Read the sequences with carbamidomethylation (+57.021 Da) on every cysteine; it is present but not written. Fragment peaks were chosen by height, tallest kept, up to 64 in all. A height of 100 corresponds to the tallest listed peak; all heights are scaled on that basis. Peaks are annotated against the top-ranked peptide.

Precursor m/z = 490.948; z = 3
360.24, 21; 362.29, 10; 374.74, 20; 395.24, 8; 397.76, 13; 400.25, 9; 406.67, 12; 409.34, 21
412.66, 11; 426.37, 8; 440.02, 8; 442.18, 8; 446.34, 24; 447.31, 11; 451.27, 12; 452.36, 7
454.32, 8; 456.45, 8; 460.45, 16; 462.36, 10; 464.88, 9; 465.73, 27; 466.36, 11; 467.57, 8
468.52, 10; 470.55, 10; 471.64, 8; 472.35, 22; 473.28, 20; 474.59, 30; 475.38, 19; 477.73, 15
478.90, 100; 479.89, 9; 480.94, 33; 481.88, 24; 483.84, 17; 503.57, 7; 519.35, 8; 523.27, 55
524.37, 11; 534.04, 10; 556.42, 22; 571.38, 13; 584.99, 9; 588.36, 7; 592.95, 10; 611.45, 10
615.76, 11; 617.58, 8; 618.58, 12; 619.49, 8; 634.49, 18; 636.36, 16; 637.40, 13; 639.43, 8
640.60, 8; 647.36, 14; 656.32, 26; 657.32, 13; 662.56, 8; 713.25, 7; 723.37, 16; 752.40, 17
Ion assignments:
* 360.24 = y_4
* 523.27 = y_5 +Y
* 636.36 = y_6 +I
* 723.37 = y_7 +S
* 362.29 = y_7++
* 647.36 = b_6
* 374.74 = b_7++ +T
* 556.42 = b_10++ +SIY
* 584.99 = b_11++ +G
* 634.49 = b_12++ +V
* 524.37 = y_5 isotope
Proposed peptide: (+42.01)-HAVIALTSIYGVGK
Confidence: likely, 80%
Could also be: -
Neutral mass: 1469.822 Da

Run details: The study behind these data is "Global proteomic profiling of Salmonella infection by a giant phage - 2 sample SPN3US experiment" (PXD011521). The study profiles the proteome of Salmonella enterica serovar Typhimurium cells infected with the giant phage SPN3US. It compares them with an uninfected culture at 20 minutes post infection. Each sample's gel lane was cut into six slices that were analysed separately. Peptides were generated by digestion with trypsin. Spectra were acquired on LTQ Orbitrap Velos. Fragment tolerance: 0.5 m/z.